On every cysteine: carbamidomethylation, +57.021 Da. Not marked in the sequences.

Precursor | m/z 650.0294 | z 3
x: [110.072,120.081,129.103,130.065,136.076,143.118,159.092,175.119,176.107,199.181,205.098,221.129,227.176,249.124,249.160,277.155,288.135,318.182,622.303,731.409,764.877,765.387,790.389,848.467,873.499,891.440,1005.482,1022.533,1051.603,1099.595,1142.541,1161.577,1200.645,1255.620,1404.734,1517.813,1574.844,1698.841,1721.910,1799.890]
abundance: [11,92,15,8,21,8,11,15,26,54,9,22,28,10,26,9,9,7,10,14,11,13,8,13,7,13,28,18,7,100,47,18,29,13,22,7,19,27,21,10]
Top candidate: ILFGLGFTPEMQLRPTK (confidence 90%)
Formula: C91H146N22O23S | Error: +0.6 ppm | Matched intensity: 53% | Bond coverage: 7 of 16 | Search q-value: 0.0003 | Protein's organism: Trypanosoma brucei | Observed mass: 1947.066 Da | Residues whose order the peaks leave open: G6-F7, P9-E10, M11-K17
Peak identities: 1099.595 -> y9; 120.081 -> imm(F); 199.181 -> a2; 1200.645 -> y10; 227.176 -> b2; 1404.734 -> y12; 221.129 -> int. FT-28; 1721.910 -> y15; 1574.844 -> y14; 129.103 -> y1-18; 249.124 -> int. FT; 205.098 -> int. FG; 1517.813 -> y13; 873.499 -> y7; 318.182 -> int. LFG

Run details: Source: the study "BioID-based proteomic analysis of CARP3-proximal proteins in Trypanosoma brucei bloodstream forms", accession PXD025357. Sample species: Trypanosoma brucei. Recorded for this sample: material: cells; time: bloodstream form. The proteins underwent trypsin digestion. MS/MS acquired on Q Exactive. Multiply charged fragments may be listed at their singly charged m/z, since the data were charge-deconvoluted.